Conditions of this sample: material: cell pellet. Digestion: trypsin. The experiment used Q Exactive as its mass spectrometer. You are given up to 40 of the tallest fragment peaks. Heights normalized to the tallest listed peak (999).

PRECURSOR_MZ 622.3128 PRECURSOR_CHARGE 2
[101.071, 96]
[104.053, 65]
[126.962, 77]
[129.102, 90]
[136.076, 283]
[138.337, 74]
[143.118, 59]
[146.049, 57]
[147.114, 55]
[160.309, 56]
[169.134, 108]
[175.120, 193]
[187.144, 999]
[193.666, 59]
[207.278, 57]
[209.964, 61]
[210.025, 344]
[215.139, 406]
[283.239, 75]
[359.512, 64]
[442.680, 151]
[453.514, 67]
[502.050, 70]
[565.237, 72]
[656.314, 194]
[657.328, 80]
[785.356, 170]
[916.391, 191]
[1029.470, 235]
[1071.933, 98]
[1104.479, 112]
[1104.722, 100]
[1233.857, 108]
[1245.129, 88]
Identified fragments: [(175.120, "y1 +R"), (656.314, "y5"), (785.356, "y6 +E"), (916.391, "y7 +M"), (1029.470, "y8 +L"), (215.139, "b2 +TL"), (187.144, "a2"), (104.053, "imm M"), (136.076, "imm Y")]
Peptide candidates:
#1 TLLMEGNFYR, 99%
Modifications: none; Intensity explained: 55%; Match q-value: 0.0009; Observed mass: 1242.611 Da; Residues the ladder does not order: T1-L2, G6-Y9